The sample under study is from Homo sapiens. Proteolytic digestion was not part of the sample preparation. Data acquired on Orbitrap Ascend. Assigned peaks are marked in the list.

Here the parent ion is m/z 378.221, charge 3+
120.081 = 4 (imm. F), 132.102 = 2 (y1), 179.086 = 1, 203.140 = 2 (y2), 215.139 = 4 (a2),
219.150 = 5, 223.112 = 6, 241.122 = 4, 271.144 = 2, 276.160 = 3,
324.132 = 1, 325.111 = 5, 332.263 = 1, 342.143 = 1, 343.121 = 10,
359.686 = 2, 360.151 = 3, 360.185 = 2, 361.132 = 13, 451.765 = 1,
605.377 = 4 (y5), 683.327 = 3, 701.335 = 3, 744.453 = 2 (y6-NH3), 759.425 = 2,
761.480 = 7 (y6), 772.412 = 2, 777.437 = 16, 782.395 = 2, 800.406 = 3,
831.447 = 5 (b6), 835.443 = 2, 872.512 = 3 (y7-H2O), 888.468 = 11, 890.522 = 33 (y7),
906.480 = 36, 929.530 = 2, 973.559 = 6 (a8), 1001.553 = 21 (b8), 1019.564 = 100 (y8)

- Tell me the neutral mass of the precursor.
  Taking the proton mass 1.00728 off the m/z and then multiplying by 3 gives 1131.641 Da.

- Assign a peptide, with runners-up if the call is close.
  LEERFRVAI
Estimated confidence: high

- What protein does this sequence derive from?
  DNA-directed RNA polymerase II subunit RPB11-a (POLR2J, P52435), residues 101 to 109.